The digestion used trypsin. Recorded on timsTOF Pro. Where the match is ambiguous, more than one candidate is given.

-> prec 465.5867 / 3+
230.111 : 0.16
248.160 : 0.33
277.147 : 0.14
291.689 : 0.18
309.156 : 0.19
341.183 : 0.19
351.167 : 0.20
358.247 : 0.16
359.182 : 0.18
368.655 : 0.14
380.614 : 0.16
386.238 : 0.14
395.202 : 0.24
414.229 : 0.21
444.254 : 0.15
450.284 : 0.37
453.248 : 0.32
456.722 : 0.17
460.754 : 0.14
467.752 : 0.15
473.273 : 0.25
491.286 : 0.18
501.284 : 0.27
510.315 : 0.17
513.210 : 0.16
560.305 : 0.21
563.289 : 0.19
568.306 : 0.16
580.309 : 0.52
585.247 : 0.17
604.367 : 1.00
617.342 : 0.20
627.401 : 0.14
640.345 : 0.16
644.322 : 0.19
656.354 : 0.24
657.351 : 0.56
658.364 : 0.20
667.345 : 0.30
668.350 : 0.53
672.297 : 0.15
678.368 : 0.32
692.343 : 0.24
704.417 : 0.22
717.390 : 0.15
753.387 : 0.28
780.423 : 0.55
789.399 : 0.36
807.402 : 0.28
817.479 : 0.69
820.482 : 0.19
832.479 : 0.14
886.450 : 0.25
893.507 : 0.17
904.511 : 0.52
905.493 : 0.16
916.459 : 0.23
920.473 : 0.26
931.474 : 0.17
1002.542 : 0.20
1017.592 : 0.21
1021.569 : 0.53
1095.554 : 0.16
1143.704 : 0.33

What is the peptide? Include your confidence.
VDYLSNVLKDTK (prob. 99%)

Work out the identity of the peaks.
248.160 -> y(2), 473.273 -> y(4)-H2O, 491.286 -> y(4), 604.367 -> y(5), 817.479 -> y(7), 904.511 -> y(8), 1017.592 -> y(9)

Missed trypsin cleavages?
Yes: after K9 (1 in all).

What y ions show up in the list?
y2, y4, y5, y7, y8 and y9.